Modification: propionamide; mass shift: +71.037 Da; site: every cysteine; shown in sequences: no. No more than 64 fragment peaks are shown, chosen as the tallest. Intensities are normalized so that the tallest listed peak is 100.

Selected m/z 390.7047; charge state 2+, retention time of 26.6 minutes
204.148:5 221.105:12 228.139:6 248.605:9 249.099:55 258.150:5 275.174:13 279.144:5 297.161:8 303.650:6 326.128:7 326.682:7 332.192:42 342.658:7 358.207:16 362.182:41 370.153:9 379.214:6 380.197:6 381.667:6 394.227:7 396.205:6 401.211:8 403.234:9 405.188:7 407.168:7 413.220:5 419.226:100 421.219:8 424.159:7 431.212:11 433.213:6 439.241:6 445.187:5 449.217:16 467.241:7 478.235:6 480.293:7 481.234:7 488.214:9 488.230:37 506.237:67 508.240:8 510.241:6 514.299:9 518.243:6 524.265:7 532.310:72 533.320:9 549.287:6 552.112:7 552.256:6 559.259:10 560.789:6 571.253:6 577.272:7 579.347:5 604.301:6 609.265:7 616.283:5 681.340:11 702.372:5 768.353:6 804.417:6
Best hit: [Gln->pyro-Glu]-QHISQGK (confidence 95%)
Formula: C33H53N11O11 | Mass error: +2.9 ppm | Matched intensity: 47% | Bond coverage: 4 of 6 | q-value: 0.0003
Peak identities:
204.148 5 none
221.105 12 a2
228.139 6 none
248.605 9 none
249.099 55 b2
258.150 5 y5-NH3^2
275.174 13 none
279.144 5 none
297.161 8 none
303.650 6 none
326.128 7 none
326.682 7 none
332.192 42 y3
342.658 7 none
358.207 16 none
362.182 41 b3
370.153 9 none
379.214 6 none
380.197 6 none
381.667 6 none
394.227 7 none
396.205 6 none
401.211 8 y4-H2O
403.234 9 none
405.188 7 none
407.168 7 none
413.220 5 none
419.226 100 y4
421.219 8 a4
424.159 7 none
431.212 11 none
433.213 6 none
439.241 6 none
445.187 5 none
449.217 16 b4
467.241 7 none
478.235 6 none
480.293 7 none
481.234 7 none
488.214 9 none
488.230 37 none
506.237 67 none
508.240 8 none
510.241 6 none
514.299 9 y5-H2O
518.243 6 none
524.265 7 none
532.310 72 y5
533.320 9 none
549.287 6 none
552.112 7 none
552.256 6 none
559.259 10 b5-H2O
560.789 6 none
571.253 6 none
577.272 7 b5
579.347 5 none
604.301 6 none
609.265 7 none
616.283 5 b6-H2O
681.340 11 none
702.372 5 none
768.353 6 none
804.417 6 none

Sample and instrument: Species of origin: Homo sapiens. Sample conditions: material: cerebral cortex; clinical group: chronic traumatic encephalopathy; extract: sarkosyl-insoluble fraction. Proteolysis: trypsin. Analysis was carried out on timsTOF Pro.